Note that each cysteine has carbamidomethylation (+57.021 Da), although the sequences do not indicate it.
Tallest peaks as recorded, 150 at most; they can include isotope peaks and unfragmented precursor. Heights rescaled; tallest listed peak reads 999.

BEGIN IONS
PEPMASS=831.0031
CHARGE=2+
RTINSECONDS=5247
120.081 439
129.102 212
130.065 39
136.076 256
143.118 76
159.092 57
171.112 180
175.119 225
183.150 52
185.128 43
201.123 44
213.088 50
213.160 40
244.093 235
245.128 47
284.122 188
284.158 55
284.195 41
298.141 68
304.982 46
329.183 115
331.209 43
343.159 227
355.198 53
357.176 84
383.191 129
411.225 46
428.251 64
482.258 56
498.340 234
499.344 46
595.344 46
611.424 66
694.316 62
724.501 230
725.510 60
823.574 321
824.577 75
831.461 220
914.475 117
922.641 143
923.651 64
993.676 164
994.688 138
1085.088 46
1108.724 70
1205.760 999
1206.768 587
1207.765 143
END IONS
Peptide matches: {"VAGDLPDAVVIIPILR": 0.99}
PTMs: none
Chemical formula: C77H133N19O21
Precursor mass error: -0.4 ppm
Backbone bonds with an ion: 10 of 15
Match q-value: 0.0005
Species: Dreissena polymorpha
Labelled peaks: y1 175.119, y4 498.340, y5 611.424, y6 724.501, y7 823.574, y8 922.641, y9 993.676, y11 1205.760, b2 171.112, b4 343.159, a2 143.118, internal-PD 213.088, internal-VI 213.160, internal-AGD 244.093, internal-PDA 284.122, internal-AGDL 357.176, internal-GDLP 383.191, internal-PDAVV 482.258, internal-PDAVVI 595.344, y4 isotope 499.344, y6 isotope 725.510, y7 isotope 824.577, y8 isotope 923.651, y9 isotope 994.688, y11 isotope 1206.768, y11 2nd isotope 1207.765

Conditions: In terms of species, the sample is from Dreissena polymorpha. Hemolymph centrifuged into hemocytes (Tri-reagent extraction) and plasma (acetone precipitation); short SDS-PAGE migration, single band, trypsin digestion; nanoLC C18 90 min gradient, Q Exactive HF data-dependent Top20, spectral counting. The digest was prepared with trypsin. MS used: Q Exactive HF.